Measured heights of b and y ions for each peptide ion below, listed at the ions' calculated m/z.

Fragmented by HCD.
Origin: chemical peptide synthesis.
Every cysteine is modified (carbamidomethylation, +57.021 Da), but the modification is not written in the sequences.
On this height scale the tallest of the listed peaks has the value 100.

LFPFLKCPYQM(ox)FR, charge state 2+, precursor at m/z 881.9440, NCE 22
175.119: 2 [y1]
261.160: 2 [b2]
358.213: 6 [b3]
505.281: 4 [b4]
618.365: 13 [b5]
629.807: 3 [y9++]
746.460: 6 [b6]
751.868: 100 [y11++]
825.402: 5 [y12++]
857.397: 16 [y6]
906.491: 7 [b7]
1017.428: 23 [y7]
1145.523: 12 [y8]
1258.607: 3 [y9]
1502.728: 4 [y11]

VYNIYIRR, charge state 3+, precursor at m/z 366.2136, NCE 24
166.114: 1 [y2++]
175.119: 5 [y1]
222.656: 1 [y3++]
263.139: 2 [b2]
304.187: 2 [y4++]
331.220: 1 [y2]
360.729: 5 [y5++]
377.182: 1 [b3]
417.751: 63 [y6++]
444.304: 1 [y3]
499.283: 100 [y7++]
607.367: 2 [y4]
720.452: 1 [y5]
834.494: 1 [y6]

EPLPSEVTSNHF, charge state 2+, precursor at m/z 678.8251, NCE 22
166.086: 6 [y1]
227.103: 3 [b2]
303.145: 2 [y2]
340.187: 6 [b3]
417.188: 2 [y3]
417.193: 2 [y7++]
504.220: 12 [y4]
509.235: 100 [y9++]
565.777: 20 [y10++]
605.268: 33 [y5]
614.304: 3 [y11++]
704.336: 17 [y6]
833.379: 12 [y7]
920.411: 9 [y8]
1017.464: 52 [y9]
1130.548: 4 [y10]

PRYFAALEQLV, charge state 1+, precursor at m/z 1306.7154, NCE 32
254.161: 45 [b2]
635.330: 33 [b5]
948.494: 100 [b8]
1189.636: 32 [b10]

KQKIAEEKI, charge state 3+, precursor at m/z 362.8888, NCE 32
132.102: 67 [y1]
257.161: 58 [b2]
260.197: 100 [y2]
385.256: 30 [b3]
389.239: 27 [y3]
415.753: 15 [y7++]
478.282: 26 [b8++]
518.282: 40 [y4]
589.319: 91 [y5]
698.420: 15 [b6]
702.403: 17 [y6]
827.462: 25 [b7]

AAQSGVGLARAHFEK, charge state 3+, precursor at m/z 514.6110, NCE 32
143.081: 23 [b2]
147.113: 16 [y1]
271.140: 7 [b3]
276.155: 6 [y2]
358.172: 2 [b4]
423.224: 9 [y3]
429.733: 2 [y7++]
486.275: 2 [y8++]
514.785: 49 [y9++]
564.320: 7 [y10++]
592.830: 32 [y11++]
631.320: 2 [y5]
636.346: 100 [y12++]
700.376: 42 [y13++]
735.894: 9 [y14++]
858.458: 3 [y7]
1028.564: 5 [y9]

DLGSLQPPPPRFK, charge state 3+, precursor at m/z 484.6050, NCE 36
147.113: 3 [y1]
229.118: 17 [b2]
286.140: 5 [b3]
294.181: 1 [y2]
322.698: 10 [y5++]
371.224: 25 [y6++]
373.172: 4 [b4]
419.750: 25 [y7++]
450.282: 2 [y3]
486.256: 2 [b5]
547.335: 14 [y4]
644.388: 42 [y5]
741.441: 50 [y6]
838.493: 100 [y7]
966.552: 2 [y8]

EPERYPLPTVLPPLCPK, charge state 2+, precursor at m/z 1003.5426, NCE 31
147.113: 10 [y1]
227.103: 1 [b2]
244.166: 55 [y2]
404.196: 31 [y3]
512.246: 5 [b4]
517.280: 1 [y4]
542.277: 3 [b9++]
591.811: 6 [b10++]
614.333: 14 [y5]
648.353: 3 [b11++]
675.310: 5 [b5]
696.880: 2 [b12++]
711.386: 100 [y6]
745.406: 1 [b13++]
772.362: 1 [b6]
824.470: 9 [y7]
825.974: 4 [y14++]
881.963: 2 [b15++]
885.446: 11 [b7]
890.495: 1 [y15++]
923.538: 1 [y8]
939.021: 15 [y16++]
982.499: 2 [b8]
1083.547: 3 [b9]
1121.639: 6 [y10]
1182.615: 14 [b10]
1295.699: 62 [b11]
1331.776: 4 [y12]
1392.752: 2 [b12]
1494.839: 1 [y13]
1602.889: 8 [b14]
1762.920: 8 [b15]

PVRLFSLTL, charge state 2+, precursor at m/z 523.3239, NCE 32
132.102: 28 [y1]
197.128: 3 [b2]
233.150: 59 [y2]
307.195: 3 [b5++]
346.234: 1 [y3]
350.711: 16 [b6++]
353.230: 8 [b3]
407.253: 8 [b7++]
457.777: 10 [b8++]
466.314: 4 [b4]
613.382: 15 [b5]
700.414: 58 [b6]
813.498: 100 [b7]
849.519: 6 [y7]
914.546: 26 [b8]
948.588: 3 [y8]

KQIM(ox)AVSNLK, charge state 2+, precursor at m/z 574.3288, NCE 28
147.113: 42 [y1]
257.161: 17 [b2]
260.197: 19 [y2]
344.197: 5 [b6++]
370.245: 24 [b3]
374.240: 11 [y3]
387.713: 2 [b7++]
389.710: 4 [y7++]
444.734: 3 [b8++]
446.252: 4 [y8++]
461.272: 48 [y4]
501.276: 40 [b9++]
510.281: 14 [y9++]
517.280: 7 [b4]
560.340: 20 [y5]
588.317: 10 [b5]
631.377: 39 [y6]
687.386: 26 [b6]
774.418: 11 [b7]
778.413: 48 [y7]
888.461: 44 [b8]
891.497: 100 [y8]
1001.545: 36 [b9]
1019.555: 66 [y9]

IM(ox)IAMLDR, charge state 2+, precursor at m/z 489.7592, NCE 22
175.119: 6 [y1]
261.127: 48 [b2]
290.146: 4 [y2]
359.699: 2 [y6++]
374.211: 15 [b3]
403.230: 6 [y3]
433.217: 22 [y7++]
445.248: 9 [b4]
534.270: 18 [y4]
576.288: 3 [b5]
605.308: 44 [y5]
718.392: 100 [y6]
865.427: 14 [y7]